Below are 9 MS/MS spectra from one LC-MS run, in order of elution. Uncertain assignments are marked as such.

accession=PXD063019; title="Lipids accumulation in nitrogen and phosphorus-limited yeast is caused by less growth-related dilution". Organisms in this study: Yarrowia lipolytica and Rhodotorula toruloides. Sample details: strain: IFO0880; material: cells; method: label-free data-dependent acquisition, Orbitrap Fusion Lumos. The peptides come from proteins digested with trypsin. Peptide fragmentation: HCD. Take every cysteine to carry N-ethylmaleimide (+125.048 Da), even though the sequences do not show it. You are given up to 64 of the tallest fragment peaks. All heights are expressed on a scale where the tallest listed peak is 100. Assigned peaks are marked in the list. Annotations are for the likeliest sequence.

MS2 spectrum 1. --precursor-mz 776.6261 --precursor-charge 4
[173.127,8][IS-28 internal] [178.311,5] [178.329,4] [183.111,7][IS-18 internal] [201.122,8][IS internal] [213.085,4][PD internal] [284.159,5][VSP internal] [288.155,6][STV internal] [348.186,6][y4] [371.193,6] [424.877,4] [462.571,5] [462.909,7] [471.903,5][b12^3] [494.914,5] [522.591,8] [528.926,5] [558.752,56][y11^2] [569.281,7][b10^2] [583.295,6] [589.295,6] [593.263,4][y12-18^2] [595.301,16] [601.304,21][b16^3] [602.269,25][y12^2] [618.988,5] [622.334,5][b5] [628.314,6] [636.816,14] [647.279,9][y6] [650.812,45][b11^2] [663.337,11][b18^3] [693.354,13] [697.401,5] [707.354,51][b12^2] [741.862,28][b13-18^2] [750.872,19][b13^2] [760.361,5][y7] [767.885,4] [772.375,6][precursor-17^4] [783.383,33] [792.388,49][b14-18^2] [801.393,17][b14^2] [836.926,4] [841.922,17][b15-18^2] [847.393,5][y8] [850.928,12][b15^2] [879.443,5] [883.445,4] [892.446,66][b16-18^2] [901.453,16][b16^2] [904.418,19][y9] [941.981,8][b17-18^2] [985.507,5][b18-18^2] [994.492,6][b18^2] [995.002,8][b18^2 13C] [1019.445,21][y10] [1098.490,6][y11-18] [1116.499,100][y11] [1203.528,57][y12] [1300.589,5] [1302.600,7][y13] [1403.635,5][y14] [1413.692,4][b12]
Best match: LRTNHFGH[Oxidation]TGYISTVTVSPDGSLCASGGK - 60%; LRTNH[Oxidation]FGHTGYISTVTVSPDGSLCASGGK - 10%; something unlisted - 30%
Too few site-determining ions to place the modification firmly.

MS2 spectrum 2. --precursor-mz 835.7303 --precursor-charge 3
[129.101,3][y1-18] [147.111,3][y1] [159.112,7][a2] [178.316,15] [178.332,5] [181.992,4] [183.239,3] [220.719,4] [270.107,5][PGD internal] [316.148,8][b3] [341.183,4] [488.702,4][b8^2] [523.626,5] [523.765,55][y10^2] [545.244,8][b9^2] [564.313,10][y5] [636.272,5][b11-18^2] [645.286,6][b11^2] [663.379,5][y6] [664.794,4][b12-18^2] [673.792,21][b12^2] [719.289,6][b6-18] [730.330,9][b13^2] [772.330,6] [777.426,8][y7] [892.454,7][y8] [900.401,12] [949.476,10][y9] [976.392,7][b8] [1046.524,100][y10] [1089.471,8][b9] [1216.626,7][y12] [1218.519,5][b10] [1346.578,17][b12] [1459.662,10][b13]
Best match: SVEM[Oxidation]HHE[Dehydrated]QLEAGLPGDNVGFNVK - 30%; S[Dehydrated]VEM[Oxidation]HHEQLEAGLPGDNVGFNVK - 20%; SVE[Dehydrated]M[Oxidation]HHEQLEAGLPGDNVGFNVK - 20%; SVEMH[Oxidation]HE[Dehydrated]QLEAGLPGDNVGFNVK - 5%; something unlisted - 25%
Too few site-determining ions to place the modification firmly.

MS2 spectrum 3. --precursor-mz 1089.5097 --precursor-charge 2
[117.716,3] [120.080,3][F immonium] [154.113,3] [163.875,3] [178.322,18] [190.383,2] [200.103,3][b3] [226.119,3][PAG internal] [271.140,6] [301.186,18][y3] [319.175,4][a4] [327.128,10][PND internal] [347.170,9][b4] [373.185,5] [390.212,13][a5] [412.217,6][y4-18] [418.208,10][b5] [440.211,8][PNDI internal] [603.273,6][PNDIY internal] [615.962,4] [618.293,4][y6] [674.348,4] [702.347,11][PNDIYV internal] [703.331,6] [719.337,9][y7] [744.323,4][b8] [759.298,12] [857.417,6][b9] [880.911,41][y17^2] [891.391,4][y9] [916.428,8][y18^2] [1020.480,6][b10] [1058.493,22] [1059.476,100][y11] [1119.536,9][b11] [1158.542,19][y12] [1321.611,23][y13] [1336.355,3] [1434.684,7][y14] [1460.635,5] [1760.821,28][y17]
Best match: AGAFAPNDIYVPAGN[Deamidated]TGMEPGK - 95%
Mass error: -2.3 ppm | Explained intensity: 80%

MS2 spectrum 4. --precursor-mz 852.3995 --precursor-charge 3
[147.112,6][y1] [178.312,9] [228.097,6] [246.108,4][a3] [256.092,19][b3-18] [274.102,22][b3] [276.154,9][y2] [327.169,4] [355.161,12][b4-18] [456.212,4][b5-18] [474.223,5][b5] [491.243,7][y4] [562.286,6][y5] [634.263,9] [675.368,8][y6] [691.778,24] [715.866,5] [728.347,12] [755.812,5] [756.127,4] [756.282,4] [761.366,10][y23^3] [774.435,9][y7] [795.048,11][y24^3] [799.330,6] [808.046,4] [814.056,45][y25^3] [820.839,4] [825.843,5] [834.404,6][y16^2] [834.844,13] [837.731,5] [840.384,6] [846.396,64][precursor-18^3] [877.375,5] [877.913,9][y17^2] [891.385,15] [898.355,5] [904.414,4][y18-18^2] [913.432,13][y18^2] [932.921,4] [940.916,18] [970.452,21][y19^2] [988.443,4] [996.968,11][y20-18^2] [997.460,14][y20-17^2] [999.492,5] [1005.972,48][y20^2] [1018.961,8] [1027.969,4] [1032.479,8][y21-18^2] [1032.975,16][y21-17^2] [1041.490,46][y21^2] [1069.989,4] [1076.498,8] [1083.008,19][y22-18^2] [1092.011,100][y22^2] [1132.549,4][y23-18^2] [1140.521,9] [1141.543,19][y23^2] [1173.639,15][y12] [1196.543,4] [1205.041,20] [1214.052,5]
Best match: DGTVTAANASNLNDGASALVLASQEK and a calcium ion in place of two protons (+37.947 Da), position not fixed by the fragments - 90%

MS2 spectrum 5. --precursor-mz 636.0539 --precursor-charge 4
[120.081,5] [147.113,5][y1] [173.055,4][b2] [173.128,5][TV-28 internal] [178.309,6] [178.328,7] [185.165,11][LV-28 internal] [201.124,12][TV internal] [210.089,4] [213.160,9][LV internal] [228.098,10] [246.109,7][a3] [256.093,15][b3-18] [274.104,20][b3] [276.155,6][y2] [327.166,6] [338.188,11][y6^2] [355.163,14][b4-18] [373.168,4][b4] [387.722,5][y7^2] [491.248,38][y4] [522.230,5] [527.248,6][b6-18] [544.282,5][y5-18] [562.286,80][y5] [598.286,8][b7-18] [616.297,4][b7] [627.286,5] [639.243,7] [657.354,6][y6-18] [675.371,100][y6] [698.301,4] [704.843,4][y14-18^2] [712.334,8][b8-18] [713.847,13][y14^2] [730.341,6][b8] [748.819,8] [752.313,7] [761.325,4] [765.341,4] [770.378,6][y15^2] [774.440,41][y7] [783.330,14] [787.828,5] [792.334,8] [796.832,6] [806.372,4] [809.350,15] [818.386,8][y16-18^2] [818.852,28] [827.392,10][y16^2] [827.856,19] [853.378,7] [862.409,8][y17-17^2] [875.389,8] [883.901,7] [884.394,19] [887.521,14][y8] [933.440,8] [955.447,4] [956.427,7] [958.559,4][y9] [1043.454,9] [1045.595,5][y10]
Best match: DGTVTAANASNLNDGASALVLASQEK with an aluminium ion in place of three protons (+23.958 Da); the site is not settled - 90%

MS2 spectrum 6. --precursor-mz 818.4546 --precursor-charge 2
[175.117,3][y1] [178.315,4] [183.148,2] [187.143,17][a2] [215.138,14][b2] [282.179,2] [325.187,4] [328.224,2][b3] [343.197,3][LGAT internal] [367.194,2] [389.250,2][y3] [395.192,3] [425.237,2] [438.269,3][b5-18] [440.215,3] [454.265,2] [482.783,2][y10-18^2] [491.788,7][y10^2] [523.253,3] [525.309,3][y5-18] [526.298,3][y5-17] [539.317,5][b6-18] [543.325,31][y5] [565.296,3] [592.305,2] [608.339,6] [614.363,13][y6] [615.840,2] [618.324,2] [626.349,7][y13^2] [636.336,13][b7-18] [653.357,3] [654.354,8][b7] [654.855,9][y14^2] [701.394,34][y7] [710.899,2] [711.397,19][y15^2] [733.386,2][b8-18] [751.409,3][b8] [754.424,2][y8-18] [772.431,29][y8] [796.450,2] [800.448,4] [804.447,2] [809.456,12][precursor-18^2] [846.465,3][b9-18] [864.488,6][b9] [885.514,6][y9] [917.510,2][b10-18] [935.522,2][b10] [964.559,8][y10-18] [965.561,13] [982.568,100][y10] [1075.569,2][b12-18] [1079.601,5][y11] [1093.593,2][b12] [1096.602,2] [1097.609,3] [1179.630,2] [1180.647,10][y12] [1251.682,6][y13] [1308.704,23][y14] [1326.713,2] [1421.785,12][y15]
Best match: TILGATN[Ammonia-loss]PLASAPGTIR - 75%; something unlisted - 25%

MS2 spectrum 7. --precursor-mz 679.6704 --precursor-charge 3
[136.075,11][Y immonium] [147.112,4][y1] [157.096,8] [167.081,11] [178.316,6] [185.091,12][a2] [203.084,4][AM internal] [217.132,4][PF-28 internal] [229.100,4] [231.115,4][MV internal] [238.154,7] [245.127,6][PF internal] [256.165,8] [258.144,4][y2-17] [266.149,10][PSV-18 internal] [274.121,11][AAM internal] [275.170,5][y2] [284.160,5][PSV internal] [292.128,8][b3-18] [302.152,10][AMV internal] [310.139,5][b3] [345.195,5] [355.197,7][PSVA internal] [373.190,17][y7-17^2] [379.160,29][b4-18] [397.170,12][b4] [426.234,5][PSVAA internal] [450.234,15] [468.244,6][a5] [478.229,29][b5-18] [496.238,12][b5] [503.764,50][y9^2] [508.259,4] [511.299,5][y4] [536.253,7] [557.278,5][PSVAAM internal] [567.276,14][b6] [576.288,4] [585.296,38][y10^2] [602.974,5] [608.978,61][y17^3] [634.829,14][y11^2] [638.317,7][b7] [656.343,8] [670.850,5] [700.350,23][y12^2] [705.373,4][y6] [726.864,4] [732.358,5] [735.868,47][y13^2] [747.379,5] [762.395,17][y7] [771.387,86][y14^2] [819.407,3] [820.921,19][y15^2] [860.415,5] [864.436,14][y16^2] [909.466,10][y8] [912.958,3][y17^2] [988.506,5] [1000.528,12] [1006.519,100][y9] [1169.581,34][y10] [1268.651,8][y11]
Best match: [Glu->pyro-Glu]-ETPSVAAMVYPFGGHHVQK - 75%; something unlisted - 25%

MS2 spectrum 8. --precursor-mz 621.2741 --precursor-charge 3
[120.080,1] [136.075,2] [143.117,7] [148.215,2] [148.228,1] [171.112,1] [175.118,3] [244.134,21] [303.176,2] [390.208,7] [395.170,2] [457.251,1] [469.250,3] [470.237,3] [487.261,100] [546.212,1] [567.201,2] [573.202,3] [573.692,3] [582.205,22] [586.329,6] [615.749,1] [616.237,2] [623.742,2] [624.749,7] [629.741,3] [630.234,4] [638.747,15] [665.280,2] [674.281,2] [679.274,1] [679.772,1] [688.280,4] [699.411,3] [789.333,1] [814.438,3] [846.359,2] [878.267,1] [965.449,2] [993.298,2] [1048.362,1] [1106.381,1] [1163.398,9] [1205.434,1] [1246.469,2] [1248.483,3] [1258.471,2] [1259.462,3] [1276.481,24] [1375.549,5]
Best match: unidentified

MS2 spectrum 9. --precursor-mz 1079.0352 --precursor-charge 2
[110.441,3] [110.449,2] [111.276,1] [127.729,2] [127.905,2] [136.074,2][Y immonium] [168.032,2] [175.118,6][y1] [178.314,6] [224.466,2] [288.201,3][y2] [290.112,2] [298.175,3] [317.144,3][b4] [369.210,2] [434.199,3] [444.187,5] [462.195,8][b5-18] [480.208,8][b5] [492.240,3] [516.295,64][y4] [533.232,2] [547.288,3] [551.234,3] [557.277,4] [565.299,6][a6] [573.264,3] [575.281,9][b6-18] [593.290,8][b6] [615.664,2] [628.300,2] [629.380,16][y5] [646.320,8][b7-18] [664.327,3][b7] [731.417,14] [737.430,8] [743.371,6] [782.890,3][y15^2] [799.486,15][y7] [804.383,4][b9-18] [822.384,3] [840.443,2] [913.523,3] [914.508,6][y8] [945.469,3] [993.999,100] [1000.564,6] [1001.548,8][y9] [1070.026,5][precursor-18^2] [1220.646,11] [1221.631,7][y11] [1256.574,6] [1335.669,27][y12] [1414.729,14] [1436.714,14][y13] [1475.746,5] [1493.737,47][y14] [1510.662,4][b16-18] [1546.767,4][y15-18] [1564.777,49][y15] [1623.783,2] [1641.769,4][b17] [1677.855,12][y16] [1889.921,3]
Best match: ATGSYIAGTNGYSN[Deamidated]GIIPMLR - 85%; ATGSYIAGTN[Deamidated]GYSNGIIPMLR - 15%
Too few site-determining ions to place the modification firmly.
Mass error: -0.6 ppm | Explained intensity: 59%